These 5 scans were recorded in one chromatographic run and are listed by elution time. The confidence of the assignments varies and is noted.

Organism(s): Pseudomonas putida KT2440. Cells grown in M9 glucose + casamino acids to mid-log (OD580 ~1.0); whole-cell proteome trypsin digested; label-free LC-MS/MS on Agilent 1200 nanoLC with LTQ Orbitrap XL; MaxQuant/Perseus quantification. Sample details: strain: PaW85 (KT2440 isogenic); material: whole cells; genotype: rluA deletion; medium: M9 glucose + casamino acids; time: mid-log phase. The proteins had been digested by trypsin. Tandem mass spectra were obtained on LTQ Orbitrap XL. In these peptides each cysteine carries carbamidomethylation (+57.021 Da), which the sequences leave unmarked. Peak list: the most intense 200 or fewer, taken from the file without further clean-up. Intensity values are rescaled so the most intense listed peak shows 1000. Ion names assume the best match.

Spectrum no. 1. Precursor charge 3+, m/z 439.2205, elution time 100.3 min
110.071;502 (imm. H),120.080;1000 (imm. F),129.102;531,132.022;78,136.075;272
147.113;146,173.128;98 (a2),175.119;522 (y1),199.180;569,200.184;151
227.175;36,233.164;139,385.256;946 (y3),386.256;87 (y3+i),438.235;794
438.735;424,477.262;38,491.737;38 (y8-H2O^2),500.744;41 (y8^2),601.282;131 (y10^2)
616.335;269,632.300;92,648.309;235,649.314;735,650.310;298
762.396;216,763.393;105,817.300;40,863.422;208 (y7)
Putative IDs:
* ISNHTDFDPLR isolated at M+1 | 99%
Modified residues: none
Theoretical neutral mass: 1313.6364 Da
Bonds covered: 5 of 10
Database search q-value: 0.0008
Taxon: Pseudomonas putida

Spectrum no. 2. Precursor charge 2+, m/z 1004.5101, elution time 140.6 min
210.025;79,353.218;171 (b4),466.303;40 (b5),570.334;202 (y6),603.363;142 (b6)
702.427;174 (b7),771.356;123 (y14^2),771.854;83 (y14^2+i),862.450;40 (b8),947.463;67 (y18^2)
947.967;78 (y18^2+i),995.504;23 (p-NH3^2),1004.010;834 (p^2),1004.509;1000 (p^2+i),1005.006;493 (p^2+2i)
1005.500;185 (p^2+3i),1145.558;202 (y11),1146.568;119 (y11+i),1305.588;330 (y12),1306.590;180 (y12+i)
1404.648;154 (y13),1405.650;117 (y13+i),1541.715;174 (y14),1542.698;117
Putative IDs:
* IPAAIHVCPEAYDGGPLAR isolated at M+1 | 90%
Modified residues: only the fixed ones
Theoretical neutral mass: 2006.0044 Da
Bonds covered: 7 of 18
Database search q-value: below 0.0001
Taxon: Pseudomonas putida

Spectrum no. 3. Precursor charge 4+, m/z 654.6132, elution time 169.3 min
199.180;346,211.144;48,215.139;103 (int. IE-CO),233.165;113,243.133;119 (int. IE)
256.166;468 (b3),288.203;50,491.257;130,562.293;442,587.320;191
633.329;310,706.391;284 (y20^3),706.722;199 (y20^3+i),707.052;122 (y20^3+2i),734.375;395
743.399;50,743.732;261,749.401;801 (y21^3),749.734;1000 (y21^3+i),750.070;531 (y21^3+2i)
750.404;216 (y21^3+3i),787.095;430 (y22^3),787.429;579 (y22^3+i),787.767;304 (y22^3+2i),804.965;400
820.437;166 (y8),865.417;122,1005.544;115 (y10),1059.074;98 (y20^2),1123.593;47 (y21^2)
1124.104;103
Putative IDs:
* AALIEADDSLRIELVGKDGSTTVLK isolated at M+1 | 50%
* AALIEGDDSLRIELVAKDGSTTVLK isolated at M+1 | 10%
* anything else | 40%
The fragments do not clearly separate these candidates.

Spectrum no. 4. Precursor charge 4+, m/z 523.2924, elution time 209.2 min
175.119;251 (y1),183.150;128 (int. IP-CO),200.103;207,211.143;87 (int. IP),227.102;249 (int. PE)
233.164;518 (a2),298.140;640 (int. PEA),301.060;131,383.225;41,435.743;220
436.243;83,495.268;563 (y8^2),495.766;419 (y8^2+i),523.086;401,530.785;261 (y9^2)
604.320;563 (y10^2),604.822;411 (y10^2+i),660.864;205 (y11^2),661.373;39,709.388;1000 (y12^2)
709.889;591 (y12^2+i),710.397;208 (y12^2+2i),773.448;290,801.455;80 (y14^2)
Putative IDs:
* FIPEALPLFAPNVNSFRR isolated at M+2 | 90%
Modified residues: none
Theoretical neutral mass: 2087.1316 Da
Bonds covered: 7 of 17
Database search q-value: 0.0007
Taxon: Pseudomonas putida

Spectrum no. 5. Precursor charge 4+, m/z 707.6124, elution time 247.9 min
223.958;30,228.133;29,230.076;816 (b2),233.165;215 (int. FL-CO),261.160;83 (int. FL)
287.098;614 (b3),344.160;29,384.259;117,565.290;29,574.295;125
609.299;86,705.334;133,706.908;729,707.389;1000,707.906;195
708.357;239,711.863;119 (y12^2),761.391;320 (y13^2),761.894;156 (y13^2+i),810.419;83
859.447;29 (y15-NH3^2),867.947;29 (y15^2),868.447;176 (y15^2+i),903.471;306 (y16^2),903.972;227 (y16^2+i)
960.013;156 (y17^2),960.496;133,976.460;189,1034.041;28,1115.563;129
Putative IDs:
* NDGLPTYFLANVVDDHLM[Oxidation]GITHVLR isolated at M+1 | 90%
Modified residues: oxidation on M18
Theoretical neutral mass: 2825.4170 Da
Bonds covered: 7 of 24
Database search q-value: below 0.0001
Taxon: Pseudomonas putida